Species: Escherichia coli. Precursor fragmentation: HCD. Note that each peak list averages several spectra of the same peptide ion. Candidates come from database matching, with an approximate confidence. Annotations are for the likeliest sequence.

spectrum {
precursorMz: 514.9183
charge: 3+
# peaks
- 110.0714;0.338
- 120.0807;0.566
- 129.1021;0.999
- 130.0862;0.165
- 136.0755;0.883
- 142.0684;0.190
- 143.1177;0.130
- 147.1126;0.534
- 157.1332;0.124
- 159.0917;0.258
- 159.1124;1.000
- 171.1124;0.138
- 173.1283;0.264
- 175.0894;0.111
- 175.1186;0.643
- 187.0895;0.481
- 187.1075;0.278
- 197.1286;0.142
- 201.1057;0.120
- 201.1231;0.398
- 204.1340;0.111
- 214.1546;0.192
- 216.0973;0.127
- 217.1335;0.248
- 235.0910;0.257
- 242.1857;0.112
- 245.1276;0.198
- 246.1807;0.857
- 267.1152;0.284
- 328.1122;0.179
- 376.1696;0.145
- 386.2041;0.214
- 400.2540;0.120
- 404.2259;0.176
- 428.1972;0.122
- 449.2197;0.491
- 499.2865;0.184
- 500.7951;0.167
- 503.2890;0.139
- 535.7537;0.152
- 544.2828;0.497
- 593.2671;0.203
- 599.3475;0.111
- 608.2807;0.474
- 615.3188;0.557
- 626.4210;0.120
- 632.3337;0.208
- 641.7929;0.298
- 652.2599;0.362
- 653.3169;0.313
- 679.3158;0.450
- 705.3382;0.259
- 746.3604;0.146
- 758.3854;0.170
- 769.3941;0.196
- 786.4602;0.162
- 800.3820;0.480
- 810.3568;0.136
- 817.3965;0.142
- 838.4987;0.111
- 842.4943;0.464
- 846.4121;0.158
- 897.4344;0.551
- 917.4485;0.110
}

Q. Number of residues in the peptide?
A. Residues: 14.

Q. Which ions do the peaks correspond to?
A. y1+ = 175.1186, y3+ = 404.2259, y5+ = 608.2807, y6+ = 679.3158, y7+ = 810.3568, b2+ = 171.1124, b4+ = 386.2041, b5+ = 499.2865, y5-CH4SO+ = 544.2828, y6-CH4SO+ = 615.3188, y7-CH4SO+ = 746.3604, y8-CH4SO+ = 817.3965, b8-H2O+ = 846.4121, b9-H2O+ = 917.4485, a2+ = 143.1177, Y immonium = 136.0755

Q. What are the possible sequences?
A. LGSQIYAMAGM(ox)QTR [very strong]

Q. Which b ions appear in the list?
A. b2, b4 and b5.

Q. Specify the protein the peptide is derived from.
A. Cytochrome bo(3) ubiquinol oxidase subunit 2 (cyoA, P0ABJ1), residues 179 to 192.

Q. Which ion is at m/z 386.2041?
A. m/z 386.2041 = b4+; the first 4 residues (LGSQ), charge 1+.

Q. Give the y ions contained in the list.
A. y1, y3, y5, y6 and y7.